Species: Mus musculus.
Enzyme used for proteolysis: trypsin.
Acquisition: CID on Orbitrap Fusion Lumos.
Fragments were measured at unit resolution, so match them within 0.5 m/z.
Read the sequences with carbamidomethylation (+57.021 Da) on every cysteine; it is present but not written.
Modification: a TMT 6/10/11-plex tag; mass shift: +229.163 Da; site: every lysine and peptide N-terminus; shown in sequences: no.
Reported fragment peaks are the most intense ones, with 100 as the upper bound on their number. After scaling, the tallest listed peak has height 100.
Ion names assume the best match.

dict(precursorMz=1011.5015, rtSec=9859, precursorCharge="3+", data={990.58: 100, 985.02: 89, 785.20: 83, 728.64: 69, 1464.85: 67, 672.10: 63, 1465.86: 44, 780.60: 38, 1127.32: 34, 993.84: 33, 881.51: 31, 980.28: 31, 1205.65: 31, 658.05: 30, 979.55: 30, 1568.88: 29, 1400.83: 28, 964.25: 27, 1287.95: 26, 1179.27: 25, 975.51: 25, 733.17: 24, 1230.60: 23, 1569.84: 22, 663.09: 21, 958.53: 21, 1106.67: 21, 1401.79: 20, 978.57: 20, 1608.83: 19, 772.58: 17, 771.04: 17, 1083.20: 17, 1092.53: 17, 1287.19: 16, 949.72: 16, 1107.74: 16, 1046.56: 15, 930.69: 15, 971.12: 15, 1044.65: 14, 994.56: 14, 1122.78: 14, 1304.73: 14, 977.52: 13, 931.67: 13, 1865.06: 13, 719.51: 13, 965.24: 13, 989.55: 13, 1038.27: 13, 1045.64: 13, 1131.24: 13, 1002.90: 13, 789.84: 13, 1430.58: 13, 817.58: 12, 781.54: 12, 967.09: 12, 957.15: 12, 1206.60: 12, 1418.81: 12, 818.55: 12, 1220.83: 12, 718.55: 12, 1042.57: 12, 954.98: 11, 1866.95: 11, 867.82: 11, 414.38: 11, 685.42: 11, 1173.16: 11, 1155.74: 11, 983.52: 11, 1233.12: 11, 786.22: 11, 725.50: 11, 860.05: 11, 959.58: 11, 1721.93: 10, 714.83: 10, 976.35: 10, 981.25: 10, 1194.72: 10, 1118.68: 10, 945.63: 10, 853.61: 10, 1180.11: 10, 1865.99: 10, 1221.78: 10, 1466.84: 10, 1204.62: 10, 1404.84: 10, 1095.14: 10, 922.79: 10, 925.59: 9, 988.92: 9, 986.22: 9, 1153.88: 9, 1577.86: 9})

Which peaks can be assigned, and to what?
[(414.38, "b2"), (672.10, "b10++"), (728.64, "b11++"), (733.17, "y11++"), (772.58, "b5"), (780.60, "y5"), (781.54, "y5 iso1"), (785.20, "b12++"), (789.84, "y12++"), (958.53, "b7"), (959.58, "b7 iso1"), (964.25, "b15++"), (1038.27, "y16++"), (1106.67, "y8"), (1107.74, "y8 iso1"), (1118.68, "b8"), (1127.32, "b18++"), (1131.24, "y18++"), (1155.74, "b19++"), (1205.65, "b9"), (1206.60, "b9 iso1"), (1220.83, "y9"), (1221.78, "y9 iso1"), (1464.85, "y11"), (1465.86, "y11 iso1"), (1568.88, "b12"), (1569.84, "b12 iso1"), (1577.86, "y12")]

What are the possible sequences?
ALENDADCSHLLPM(+15.99)NPNDGSLFK, probability 0.99

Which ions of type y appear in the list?
y5, y8, y9, y11, y12, y16 and y18.

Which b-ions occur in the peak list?
b2, b5, b7, b8, b9, b10, b11, b12, b15, b18 and b19.

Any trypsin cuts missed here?
No.